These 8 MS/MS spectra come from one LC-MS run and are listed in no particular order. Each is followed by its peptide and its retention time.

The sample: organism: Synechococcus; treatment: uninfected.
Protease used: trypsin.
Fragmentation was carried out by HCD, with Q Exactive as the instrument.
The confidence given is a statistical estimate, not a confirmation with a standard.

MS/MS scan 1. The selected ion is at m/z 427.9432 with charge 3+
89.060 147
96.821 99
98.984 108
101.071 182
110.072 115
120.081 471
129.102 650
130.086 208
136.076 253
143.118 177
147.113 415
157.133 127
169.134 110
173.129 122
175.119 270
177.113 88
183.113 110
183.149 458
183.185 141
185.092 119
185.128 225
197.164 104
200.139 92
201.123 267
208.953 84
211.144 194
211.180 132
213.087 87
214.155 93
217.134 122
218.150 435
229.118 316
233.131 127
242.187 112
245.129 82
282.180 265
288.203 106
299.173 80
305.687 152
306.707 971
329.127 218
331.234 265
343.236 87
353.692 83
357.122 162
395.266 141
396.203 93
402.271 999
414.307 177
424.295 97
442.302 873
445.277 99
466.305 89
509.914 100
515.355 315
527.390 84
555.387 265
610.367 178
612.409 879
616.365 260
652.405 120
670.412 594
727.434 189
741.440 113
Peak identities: 129.10 -> y1-H2O, 130.09 -> y1-NH3, 147.11 -> y1, 157.13 -> IA-CO internal, 183.15 -> PI-CO internal, 185.09 -> DP-CO internal, 185.13 -> IA internal, 200.14 -> y2-H2O, 201.12 -> y2-NH3, 211.14 -> PI internal, 213.09 -> DP internal, 218.15 -> y2, 229.12 -> LD internal, 242.19 -> b2, 282.18 -> PIA internal, 306.71 -> y6^2, 331.23 -> y3, 343.24 -> b3, 395.27 -> PIAL internal, 402.27 -> y4, 414.31 -> a4, 424.30 -> b4-H2O, 442.30 -> b4, 466.31 -> PIALA internal, 515.36 -> y5, 527.39 -> a5, 555.39 -> b5, 612.41 -> y6, 652.41 -> b6-H2O, 670.41 -> b6, 727.43 -> y7
Possible peptides:
  KITVLDPIALAK - 99%
Eluted at 153.1 min

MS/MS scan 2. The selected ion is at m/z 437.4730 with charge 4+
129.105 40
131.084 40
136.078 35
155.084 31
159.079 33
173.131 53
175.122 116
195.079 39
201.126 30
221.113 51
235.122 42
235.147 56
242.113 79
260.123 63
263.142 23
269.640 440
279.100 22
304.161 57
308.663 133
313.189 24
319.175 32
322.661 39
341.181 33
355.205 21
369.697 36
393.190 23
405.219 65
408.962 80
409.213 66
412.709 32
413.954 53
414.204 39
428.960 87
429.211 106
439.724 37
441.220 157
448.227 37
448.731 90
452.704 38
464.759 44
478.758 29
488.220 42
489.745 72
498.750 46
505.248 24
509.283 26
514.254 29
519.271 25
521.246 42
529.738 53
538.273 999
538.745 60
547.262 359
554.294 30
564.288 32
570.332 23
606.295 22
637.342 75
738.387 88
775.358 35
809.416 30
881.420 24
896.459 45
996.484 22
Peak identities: 175.12 -> y1, 195.08 -> b2-NH3, 221.11 -> y3^2, 242.11 -> SAT-H2O internal, 260.12 -> SAT internal, 269.64 -> y4^2, 304.16 -> y2, 319.18 -> y5^2, 369.70 -> y6^2, 405.22 -> y7^2, 408.96 -> y15^4, 409.21 -> y15^4+i, 439.72 -> y8-H2O^2, 441.22 -> y3, 448.73 -> y8^2, 488.22 -> PMSAT internal, 505.25 -> b10^2, 509.28 -> PTRPG internal, 514.25 -> y9^2, 521.25 -> y4-NH3, 538.27 -> y4, 547.26 -> b11-NH3^2, 606.30 -> b6-NH3, 637.34 -> y5, 738.39 -> y6, 809.42 -> y7, 896.46 -> y8
Possible peptides:
  NPTRPGPMSATVPHER - 99%
Eluted at 69.4 min

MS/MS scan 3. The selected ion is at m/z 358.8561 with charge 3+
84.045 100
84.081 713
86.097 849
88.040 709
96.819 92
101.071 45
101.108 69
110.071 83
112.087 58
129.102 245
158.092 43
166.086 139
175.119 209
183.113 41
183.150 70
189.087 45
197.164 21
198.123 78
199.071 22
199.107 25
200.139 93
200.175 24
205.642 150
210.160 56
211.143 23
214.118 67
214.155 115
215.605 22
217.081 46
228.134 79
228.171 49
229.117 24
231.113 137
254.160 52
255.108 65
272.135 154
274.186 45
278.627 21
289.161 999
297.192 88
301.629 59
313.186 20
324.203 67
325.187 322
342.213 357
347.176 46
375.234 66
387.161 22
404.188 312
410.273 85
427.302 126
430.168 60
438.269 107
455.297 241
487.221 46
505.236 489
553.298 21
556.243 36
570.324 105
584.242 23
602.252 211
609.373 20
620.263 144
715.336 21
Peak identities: 84.08 -> Imm-K-NH3, 86.10 -> Imm-L/I, 88.04 -> Imm-D, 101.11 -> a1, 112.09 -> Imm-R-NH3, 158.09 -> y1-NH3, 175.12 -> y1, 189.09 -> DT-CO internal, 199.07 -> DT-H2O internal, 200.14 -> NI-CO internal, 200.18 -> a2, 210.16 -> b2-H2O, 211.14 -> b2-NH3, 214.12 -> VN internal, 217.08 -> DT internal, 228.13 -> NI internal, 228.17 -> b2, 229.12 -> ID internal, 272.14 -> y2-NH3, 289.16 -> y2, 301.63 -> y5-H2O^2, 324.20 -> b3-H2O, 325.19 -> b3-NH3, 342.21 -> b3, 387.16 -> y3-NH3, 404.19 -> y3, 427.30 -> a4, 438.27 -> b4-NH3, 455.30 -> b4, 487.22 -> y4-H2O, 505.24 -> y4, 553.30 -> b5-NH3, 570.32 -> b5, 602.25 -> y5-H2O, 620.26 -> y5, 715.34 -> y6-H2O
Possible peptides:
  KVNIDTDNR - 99%
Eluted at 46.4 min

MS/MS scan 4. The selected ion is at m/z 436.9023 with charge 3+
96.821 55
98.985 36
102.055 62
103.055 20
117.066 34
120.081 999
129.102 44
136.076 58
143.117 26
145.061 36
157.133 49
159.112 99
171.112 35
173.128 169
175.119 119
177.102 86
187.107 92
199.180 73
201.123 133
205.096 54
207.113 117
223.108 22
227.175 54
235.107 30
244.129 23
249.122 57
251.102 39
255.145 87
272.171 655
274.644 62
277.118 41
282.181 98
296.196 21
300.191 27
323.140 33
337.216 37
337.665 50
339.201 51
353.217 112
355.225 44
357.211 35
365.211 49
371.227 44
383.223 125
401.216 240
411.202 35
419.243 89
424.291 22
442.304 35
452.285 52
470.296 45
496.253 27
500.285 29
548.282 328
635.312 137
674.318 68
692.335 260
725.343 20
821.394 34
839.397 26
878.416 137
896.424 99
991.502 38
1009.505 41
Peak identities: 102.06 -> Imm-E, 117.07 -> GS-CO internal, 120.08 -> Imm-F, 143.12 -> LG-CO internal, 145.06 -> GS internal, 159.11 -> a2, 171.11 -> LG internal, 173.13 -> SI-CO internal, 175.12 -> y1, 177.10 -> GF-CO internal, 187.11 -> b2, 199.18 -> IL-CO internal, 201.12 -> SI internal, 205.10 -> GF internal, 207.11 -> SF-CO internal, 227.18 -> IL internal, 235.11 -> SF internal, 249.12 -> FE-CO internal, 255.15 -> y2-NH3, 272.17 -> y2, 274.64 -> y4^2, 277.12 -> FE internal, 282.18 -> b3-H2O, 300.19 -> b3, 337.67 -> y6-H2O^2, 371.23 -> SILG internal, 401.22 -> y3, 411.20 -> y7-H2O^2, 442.30 -> a5, 452.29 -> b5-H2O, 470.30 -> b5, 496.25 -> y9-H2O^2, 548.28 -> y4, 635.31 -> y5, 674.32 -> y6-H2O, 692.34 -> y6, 821.39 -> y7-H2O, 839.40 -> y7, 878.42 -> y8-H2O, 896.42 -> y8, 991.50 -> y9-H2O, 1009.51 -> y9
Possible peptides:
  VSILGFGSFEPR - 99%
Eluted at 193.6 min

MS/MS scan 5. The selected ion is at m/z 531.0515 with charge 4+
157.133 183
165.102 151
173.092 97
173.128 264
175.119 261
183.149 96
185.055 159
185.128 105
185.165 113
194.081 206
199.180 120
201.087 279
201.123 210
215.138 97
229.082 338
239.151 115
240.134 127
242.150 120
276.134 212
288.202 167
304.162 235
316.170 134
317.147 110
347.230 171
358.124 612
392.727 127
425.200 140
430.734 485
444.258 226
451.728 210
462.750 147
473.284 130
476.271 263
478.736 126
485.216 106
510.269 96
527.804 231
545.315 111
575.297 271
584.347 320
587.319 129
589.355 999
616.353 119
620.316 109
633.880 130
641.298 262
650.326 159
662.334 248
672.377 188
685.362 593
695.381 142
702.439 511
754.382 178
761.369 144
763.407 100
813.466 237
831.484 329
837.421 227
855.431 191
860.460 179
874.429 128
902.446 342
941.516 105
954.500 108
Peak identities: 175.12 -> y1, 185.06 -> b2-NH3, 288.20 -> y2, 462.75 -> y9-NH3^2, 473.28 -> y5, 527.80 -> y10^2, 584.35 -> y11^2, 633.88 -> y12^2, 641.30 -> b6, 685.36 -> y7, 754.38 -> b7, 837.42 -> b8-H2O, 855.43 -> b8, 941.52 -> y9, 954.50 -> b9
Possible peptides:
  NSRPADLTVLIQKPDAGGLR - 99%
Eluted at 143.5 min

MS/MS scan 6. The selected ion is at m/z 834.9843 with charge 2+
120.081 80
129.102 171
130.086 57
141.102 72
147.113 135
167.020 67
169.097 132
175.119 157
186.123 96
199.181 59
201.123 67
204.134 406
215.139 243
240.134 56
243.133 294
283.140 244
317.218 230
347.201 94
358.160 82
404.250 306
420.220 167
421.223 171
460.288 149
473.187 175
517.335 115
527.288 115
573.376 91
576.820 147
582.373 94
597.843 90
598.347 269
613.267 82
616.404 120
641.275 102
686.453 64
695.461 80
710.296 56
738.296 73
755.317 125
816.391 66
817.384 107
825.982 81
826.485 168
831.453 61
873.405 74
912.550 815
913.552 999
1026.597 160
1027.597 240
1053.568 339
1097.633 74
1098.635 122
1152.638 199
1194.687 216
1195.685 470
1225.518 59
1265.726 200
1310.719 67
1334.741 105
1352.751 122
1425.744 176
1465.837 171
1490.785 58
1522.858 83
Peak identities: 129.10 -> y1-H2O, 130.09 -> y1-NH3, 147.11 -> y1, 186.12 -> y2-H2O, 204.13 -> y2, 317.22 -> y3, 404.25 -> y4, 517.34 -> y5, 527.29 -> b9^2, 576.82 -> b10^2, 582.37 -> b5, 616.40 -> y6, 695.46 -> b6, 825.98 -> precursor-H2O^2, 1053.57 -> b9, 1152.64 -> b10, 1265.73 -> b11, 1334.74 -> b12-H2O, 1352.75 -> b12, 1465.84 -> b13, 1522.86 -> b14
Possible peptides:
  RVQVVLNEDVLSLGK - 99%
Likely interfering peptide: LEDDPANPELILTAR (2+), giving 175.12 -> y1, 243.13 -> b2, 347.20 -> y3, 358.16 -> b3, 460.29 -> y4, 473.19 -> b4, 573.38 -> y5, 641.28 -> b6, 686.45 -> y6, 755.32 -> b7, 912.55 -> y8, 1026.60 -> y9, 1097.63 -> y10, 1194.69 -> y11
Eluted at 161.9 min

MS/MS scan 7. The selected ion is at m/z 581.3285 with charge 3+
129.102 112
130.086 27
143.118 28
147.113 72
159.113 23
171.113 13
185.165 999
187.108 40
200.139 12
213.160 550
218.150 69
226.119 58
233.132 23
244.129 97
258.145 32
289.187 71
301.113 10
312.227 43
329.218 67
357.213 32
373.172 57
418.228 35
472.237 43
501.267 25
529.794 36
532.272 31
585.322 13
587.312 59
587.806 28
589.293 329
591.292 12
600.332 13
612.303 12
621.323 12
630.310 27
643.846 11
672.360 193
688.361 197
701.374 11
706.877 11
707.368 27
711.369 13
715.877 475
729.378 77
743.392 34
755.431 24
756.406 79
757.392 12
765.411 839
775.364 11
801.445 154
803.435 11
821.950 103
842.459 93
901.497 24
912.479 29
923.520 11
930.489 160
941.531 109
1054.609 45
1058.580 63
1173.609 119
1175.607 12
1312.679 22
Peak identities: 129.10 -> y1-H2O, 130.09 -> y1-NH3, 143.12 -> GI-CO internal, 147.11 -> y1, 159.11 -> VS-CO internal, 171.11 -> GI internal, 185.17 -> a2, 187.11 -> VS internal, 200.14 -> y2-H2O, 213.16 -> b2, 218.15 -> y2, 244.13 -> DK internal, 258.15 -> KE internal, 289.19 -> y3, 301.11 -> GNE internal, 312.23 -> b3, 357.21 -> IDK internal, 373.17 -> DKE internal, 418.23 -> y4, 529.79 -> y10^2, 532.27 -> y5, 587.31 -> y11^2, 589.29 -> y6, 643.85 -> y12^2, 672.36 -> y13^2, 688.36 -> y7, 706.88 -> y14-H2O^2, 707.37 -> y14-NH3^2, 715.88 -> y14^2, 756.41 -> y15-H2O^2, 765.41 -> y15^2, 801.45 -> y8, 821.95 -> y16^2, 912.48 -> y9-H2O, 923.52 -> b9-H2O, 930.49 -> y9, 941.53 -> b9, 1054.61 -> b10, 1058.58 -> y10, 1173.61 -> y11
Possible peptides:
  VIVSGIDKELVGNEAAK - 99%
Eluted at 127.5 min

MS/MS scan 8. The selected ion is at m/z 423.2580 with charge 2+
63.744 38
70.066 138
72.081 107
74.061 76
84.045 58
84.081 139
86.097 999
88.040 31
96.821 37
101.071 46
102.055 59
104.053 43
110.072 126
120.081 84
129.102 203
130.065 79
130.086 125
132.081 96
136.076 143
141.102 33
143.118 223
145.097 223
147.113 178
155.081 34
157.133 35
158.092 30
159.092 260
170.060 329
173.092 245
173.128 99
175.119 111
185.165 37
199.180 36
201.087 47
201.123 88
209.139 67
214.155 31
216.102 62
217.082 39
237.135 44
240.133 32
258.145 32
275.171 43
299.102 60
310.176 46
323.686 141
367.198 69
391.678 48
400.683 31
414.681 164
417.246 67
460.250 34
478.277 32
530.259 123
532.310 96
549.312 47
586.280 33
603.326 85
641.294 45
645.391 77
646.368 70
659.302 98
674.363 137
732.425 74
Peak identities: 84.05 -> Imm-Q-NH3, 84.08 -> Imm-K-NH3, 86.10 -> Imm-L/I, 101.07 -> Imm-Q, 129.10 -> y1-H2O, 130.09 -> y1-NH3, 147.11 -> y1, 173.13 -> a2, 201.12 -> b2, 258.15 -> y2-NH3, 275.17 -> y2, 532.31 -> y5, 645.39 -> y6, 732.43 -> y7
Possible peptides:
  ISIGSIQK - 99%
Eluted at 90.7 min